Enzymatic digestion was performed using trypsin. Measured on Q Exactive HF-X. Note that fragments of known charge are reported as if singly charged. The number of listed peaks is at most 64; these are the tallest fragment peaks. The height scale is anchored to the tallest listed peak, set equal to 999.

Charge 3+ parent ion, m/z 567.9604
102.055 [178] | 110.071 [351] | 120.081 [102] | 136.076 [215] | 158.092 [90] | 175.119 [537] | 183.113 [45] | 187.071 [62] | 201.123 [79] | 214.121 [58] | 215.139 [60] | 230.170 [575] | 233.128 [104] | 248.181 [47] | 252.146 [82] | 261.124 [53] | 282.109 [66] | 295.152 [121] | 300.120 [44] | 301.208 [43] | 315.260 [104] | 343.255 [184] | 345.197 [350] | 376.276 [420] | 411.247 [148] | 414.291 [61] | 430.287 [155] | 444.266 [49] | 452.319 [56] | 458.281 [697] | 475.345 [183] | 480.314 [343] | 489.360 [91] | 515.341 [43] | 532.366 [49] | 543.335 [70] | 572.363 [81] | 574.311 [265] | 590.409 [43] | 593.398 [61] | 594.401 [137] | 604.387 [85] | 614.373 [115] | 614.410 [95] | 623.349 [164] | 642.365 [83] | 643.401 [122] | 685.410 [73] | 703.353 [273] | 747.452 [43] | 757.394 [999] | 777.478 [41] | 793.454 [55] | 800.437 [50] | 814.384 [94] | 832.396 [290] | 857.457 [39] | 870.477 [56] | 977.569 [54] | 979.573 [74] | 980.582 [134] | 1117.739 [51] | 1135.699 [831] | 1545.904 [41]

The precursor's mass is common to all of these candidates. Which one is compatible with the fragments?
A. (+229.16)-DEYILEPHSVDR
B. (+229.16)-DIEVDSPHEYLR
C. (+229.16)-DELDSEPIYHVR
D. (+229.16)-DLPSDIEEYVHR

D ((+229.16)-DLPSDIEEYVHR).

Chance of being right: 99%
Labelled peaks:
m/z 757.394: b5
m/z 458.281: b2
m/z 230.170: intact tag
m/z 175.119: y1
m/z 110.071: imm. H
m/z 345.197: b1
m/z 832.396: y6
m/z 703.353: y5
m/z 574.311: y4
m/z 136.076: imm. Y
m/z 102.055: imm. E
m/z 430.287: a2
m/z 411.247: y3
m/z 295.152: y2-17
m/z 614.373: a4
m/z 814.384: y6-18
m/z 158.092: y1-17
m/z 642.365: b4
m/z 282.109: internal PSD-18
m/z 870.477: b6
m/z 300.120: internal PSD